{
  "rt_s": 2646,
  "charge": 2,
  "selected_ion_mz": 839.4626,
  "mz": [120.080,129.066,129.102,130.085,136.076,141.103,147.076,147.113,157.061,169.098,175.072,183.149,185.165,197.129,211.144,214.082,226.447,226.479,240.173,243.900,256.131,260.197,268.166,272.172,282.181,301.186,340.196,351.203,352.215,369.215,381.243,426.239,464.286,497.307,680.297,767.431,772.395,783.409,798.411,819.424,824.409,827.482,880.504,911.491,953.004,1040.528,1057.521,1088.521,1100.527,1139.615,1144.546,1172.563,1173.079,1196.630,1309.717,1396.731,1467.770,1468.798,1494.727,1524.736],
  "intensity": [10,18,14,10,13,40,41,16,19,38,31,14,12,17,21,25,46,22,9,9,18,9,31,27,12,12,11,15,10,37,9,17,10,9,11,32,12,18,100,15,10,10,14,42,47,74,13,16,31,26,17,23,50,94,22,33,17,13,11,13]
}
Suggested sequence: LPASLGVEIPVNSEPR (99%)
Theoretical neutral mass: 1676.9097 Da
Mass error: +0.5 ppm
Share of listed intensity explained: 50%
Bond coverage: 9 of 15
Order not fixed by the main ion series: L1-P2, P10-E14, P15-R16
Marked peaks: 798.411: y(7); 1196.630: y(11); 1040.528: y(9); 911.491: y(8); 141.103: int(PA-CO); 169.098: int(PA); 369.215: b(4); 1396.731: y(13); 767.431: b(8); 272.172: y(2); 1139.615: y(10); 1309.717: y(12); 211.144: b(2); 256.131: int(PAS); 197.129: int(PV); 1467.770: y(14); 351.203: b(4)-H2O; 183.149: a(2); 880.504: b(9); 282.181: b(3); 464.286: b(5)-H2O

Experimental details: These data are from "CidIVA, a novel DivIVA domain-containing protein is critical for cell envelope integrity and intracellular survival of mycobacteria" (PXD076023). Recorded for this sample: organism: Mycobacterium smegmatis; material: cell lysate immunoprecipitate; treatment: anti-FLAG pull-down; time: 12 h growth. The sample was digested using trypsin. These are HCD spectra acquired on orbitrap.